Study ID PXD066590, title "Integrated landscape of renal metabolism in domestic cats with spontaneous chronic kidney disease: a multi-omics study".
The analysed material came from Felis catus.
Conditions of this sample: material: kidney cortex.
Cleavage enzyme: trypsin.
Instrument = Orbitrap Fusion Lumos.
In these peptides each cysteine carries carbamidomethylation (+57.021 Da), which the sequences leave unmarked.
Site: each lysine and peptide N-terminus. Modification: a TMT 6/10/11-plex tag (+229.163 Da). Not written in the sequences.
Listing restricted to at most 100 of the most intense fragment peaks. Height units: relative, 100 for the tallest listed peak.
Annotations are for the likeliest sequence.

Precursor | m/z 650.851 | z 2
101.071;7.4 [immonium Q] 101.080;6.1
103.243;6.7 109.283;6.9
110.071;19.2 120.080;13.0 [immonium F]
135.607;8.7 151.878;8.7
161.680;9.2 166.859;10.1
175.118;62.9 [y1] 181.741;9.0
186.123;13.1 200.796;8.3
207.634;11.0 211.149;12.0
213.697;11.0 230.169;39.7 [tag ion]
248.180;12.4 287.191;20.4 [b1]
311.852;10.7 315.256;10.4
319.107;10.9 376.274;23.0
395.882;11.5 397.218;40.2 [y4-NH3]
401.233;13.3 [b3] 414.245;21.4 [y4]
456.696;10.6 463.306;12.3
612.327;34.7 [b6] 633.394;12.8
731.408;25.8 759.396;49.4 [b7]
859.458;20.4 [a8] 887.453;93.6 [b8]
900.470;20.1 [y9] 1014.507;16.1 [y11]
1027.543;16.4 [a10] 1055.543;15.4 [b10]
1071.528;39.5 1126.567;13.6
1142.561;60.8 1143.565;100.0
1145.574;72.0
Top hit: GGGPGGFQPAAR - 99%
Mods: only the fixed ones
Monoisotopic mass: 1299.6887 Da
Matched intensity: 46%
Bonds covered: 7 of 11
Neutral mass: 1299.687 Da
Residues whose order the peaks leave open: P4-G6, P9-A10